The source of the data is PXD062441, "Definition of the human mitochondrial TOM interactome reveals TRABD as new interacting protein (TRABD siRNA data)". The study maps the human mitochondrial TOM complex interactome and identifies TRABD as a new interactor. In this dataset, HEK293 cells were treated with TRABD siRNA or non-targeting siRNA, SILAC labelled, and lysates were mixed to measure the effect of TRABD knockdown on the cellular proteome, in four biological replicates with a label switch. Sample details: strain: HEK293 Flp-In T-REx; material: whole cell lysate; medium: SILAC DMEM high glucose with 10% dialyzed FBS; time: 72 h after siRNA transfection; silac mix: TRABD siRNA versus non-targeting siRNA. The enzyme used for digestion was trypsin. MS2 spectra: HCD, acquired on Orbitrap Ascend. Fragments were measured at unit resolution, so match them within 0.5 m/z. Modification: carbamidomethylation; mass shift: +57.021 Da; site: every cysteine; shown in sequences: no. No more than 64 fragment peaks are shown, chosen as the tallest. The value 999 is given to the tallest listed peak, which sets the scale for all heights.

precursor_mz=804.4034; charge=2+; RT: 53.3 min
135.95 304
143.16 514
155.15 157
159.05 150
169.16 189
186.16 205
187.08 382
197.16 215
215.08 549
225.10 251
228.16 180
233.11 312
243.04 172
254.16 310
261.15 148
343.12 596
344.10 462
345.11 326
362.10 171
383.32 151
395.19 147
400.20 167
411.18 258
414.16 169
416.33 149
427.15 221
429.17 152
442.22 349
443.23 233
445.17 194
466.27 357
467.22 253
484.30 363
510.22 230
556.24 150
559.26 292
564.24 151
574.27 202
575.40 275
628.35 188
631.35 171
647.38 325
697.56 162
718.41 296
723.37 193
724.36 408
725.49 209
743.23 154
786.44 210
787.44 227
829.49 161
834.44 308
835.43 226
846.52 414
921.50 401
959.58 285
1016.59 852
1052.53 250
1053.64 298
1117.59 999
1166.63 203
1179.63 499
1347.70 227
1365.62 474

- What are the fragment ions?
  135.95 [imm(Y)], 155.15 [y1], 215.08 [a2], 225.10 [b2-H2O], 243.04 [b2], 254.16 [y2], 383.32 [y3], 411.18 [b4-H2O], 429.17 [b4], 466.27 [y4-H2O], 484.30 [y4], 564.24 [a5], 574.27 [b5-H2O], 631.35 [b6-H2O], 647.38 [y5], 718.41 [y6], 846.52 [y7], 959.58 [y8], 1016.59 [y9], 1179.63 [y10], 1347.70 [y12-H2O], 1365.62 [y12]

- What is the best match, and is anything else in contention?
  1. ELGEYGLQAYTEVK[+8.0142]: 99%

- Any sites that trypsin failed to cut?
  No missed sites.

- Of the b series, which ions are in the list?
  b2 and b4.